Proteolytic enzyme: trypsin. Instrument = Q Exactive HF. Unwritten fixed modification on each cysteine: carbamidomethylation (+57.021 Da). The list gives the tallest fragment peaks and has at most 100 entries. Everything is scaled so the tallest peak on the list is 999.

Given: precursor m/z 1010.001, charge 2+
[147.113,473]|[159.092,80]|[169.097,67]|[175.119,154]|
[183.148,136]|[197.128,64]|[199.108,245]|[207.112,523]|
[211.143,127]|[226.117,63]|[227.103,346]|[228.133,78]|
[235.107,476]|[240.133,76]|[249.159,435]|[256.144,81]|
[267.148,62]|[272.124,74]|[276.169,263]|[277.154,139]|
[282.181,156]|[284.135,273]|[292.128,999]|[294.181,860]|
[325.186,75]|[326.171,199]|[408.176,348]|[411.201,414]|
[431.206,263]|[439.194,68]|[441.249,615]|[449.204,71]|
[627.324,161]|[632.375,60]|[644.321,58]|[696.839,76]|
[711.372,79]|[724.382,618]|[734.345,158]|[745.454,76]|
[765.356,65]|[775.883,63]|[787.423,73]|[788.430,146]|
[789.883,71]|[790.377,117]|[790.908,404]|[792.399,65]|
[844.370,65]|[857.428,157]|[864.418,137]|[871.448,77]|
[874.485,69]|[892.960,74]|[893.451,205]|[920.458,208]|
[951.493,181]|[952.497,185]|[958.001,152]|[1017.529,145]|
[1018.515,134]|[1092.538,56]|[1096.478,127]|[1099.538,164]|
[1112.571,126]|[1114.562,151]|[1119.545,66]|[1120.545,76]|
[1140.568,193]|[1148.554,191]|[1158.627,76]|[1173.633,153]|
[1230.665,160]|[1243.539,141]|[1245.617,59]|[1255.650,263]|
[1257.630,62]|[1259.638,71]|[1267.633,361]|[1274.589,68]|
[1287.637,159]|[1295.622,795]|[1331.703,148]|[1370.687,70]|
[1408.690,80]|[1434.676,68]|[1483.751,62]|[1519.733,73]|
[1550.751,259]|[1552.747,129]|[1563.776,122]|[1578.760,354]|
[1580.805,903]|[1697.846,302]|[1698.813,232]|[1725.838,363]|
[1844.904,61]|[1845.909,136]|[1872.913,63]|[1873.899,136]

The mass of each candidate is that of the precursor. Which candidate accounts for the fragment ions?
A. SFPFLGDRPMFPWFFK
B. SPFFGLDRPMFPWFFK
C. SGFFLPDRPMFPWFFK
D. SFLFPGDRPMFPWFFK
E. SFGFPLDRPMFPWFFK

SFGFPLDRPMFPWFFK (E). Count the b and y ions that match: 20 for A, 19 for B, 22 for C, 20 for D and 25 for E.

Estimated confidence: 0.99
Peak labels: 147.113 [y1], 159.092 [imm(W)], 183.148 [internal-PL-CO], 207.112 [a2], 211.143 [internal-PL], 235.107 [b2], 276.169 [y2-H2O], 277.154 [y2-NH3], 292.128 [b3], 294.181 [y2], 326.171 [internal-PLD], 411.201 [a4], 431.206 [internal-FPW], 439.194 [b4], 441.249 [y3], 627.324 [y4], 696.839 [b12++], 724.382 [y5], 789.883 [b13++], 790.377 [b13++ isotope], 790.908 [y12++], 871.448 [y6], 892.960 [y14++], 920.458 [b8], 1017.529 [b9], 1099.538 [y8], 1148.554 [b10], 1255.650 [y9], 1267.633 [a11], 1295.622 [b11], 1370.687 [y10], 1483.751 [y11], 1550.751 [a13], 1563.776 [y12-NH3], 1578.760 [b13], 1580.805 [y12], 1725.838 [b14], 1844.904 [a15], 1872.913 [b15]